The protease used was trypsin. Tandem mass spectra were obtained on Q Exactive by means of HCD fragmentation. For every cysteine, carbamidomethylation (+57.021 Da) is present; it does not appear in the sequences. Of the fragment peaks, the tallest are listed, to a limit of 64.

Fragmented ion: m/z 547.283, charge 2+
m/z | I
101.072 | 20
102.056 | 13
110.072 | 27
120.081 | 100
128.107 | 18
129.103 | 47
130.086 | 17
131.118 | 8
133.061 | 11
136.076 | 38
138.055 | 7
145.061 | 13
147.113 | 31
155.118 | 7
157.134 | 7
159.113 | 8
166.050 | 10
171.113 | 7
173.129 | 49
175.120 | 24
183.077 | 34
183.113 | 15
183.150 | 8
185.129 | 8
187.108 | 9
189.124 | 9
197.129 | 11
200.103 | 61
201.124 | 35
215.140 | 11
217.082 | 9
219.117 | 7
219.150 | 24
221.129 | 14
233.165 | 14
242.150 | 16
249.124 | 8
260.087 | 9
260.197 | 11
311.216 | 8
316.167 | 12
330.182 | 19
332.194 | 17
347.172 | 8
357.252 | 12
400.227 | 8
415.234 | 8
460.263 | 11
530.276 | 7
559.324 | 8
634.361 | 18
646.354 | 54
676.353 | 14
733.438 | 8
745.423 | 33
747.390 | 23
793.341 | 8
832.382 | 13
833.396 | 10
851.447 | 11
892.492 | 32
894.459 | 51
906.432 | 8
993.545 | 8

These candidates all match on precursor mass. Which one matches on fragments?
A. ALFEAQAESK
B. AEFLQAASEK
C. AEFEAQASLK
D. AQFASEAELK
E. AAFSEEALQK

It is D, AQFASEAELK.

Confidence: secure
Interpreted peaks: 147.113 [y1], 260.197 [y2], 676.353 [y6], 747.390 [y7], 894.459 [y8], 200.103 [b2], 347.172 [b3], 129.103 [y1-H2O], 130.086 [y1-NH3], 183.077 [b2-NH3], 101.072 [immonium Q], 102.056 [immonium E], 120.081 [immonium F]